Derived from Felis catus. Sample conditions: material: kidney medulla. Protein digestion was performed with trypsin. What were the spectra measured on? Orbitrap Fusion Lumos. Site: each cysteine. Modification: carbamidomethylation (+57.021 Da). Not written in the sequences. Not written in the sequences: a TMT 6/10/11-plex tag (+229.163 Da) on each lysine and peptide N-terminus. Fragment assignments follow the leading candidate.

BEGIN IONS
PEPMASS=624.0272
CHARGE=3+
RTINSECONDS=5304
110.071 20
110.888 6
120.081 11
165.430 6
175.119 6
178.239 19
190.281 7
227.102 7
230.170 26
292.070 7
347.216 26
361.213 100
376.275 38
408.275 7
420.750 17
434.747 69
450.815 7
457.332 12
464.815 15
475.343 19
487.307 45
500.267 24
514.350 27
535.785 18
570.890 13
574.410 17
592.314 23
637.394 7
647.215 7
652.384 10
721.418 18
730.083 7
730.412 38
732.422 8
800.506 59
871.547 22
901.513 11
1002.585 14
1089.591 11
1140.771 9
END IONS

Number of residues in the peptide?
It contains 13 residues.

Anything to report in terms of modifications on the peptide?
The answer is no.

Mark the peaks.
376.275 -> y1; 475.343 -> y2; 574.410 -> y3; 800.506 -> y5; 871.547 -> y6; 1002.585 -> y7; 487.307 -> b3; 721.418 -> b5; 361.213 -> b5²⁺; 434.747 -> b6²⁺; 500.267 -> b7²⁺; 535.785 -> b8²⁺; 457.332 -> y2-H2O; 227.102 -> PE internal; 110.071 -> imm. H; 120.081 -> imm. F; 230.170 -> tag ion

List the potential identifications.
VGTPHFMAPEVVK
Est. probability: 99%

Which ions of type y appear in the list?
y1, y2, y3, y5, y6 and y7.

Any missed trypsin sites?
No.

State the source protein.
Calcium/calmodulin dependent serine protein kinase (CASK, A0ABI7VTE8), residues 180 to 192.

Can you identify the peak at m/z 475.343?
Ion y2 is the peak at m/z 475.343: the last 2 residues (VK), charge 1+.